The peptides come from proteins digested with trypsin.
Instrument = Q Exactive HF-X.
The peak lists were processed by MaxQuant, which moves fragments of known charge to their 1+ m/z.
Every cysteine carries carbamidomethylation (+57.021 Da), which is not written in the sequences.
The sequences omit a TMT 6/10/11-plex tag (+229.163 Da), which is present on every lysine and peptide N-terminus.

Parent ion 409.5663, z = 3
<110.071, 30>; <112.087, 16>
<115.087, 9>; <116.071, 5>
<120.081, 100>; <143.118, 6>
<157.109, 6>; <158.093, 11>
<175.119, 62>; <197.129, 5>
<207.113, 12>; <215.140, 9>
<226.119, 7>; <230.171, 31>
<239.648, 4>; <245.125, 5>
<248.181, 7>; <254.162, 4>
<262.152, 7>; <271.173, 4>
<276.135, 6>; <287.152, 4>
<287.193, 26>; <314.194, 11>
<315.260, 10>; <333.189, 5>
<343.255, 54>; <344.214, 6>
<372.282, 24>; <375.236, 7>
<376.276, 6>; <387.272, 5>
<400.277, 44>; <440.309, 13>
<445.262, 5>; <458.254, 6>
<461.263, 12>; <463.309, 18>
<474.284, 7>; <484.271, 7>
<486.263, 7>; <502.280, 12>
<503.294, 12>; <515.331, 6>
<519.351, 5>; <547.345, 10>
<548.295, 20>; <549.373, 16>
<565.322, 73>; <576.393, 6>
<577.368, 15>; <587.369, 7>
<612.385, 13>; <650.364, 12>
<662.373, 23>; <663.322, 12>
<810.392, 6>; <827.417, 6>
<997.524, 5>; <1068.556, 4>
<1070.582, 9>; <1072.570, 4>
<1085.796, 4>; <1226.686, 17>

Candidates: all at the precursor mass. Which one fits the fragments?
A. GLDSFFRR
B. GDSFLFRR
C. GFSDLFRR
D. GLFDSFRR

Candidate D.

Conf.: confident, 99%
Peak identities: 120.081: imm. F, 565.322: y4, 175.119: y1, 400.277: b2, 230.171: intact tag, 287.193: b1, 372.282: a2, 662.373: b4, 548.295: y4-NH3, 1226.686: precursor, 112.087: imm. R-NH3, 663.322: y5-NH3, 461.263: y3-NH3, 314.194: y2-NH3, 158.093: y1-NH3, 547.345: b3, 810.392: y6-NH3, 827.417: y6, 157.109: y1-H2O, 519.351: a3, 239.648: y3²⁺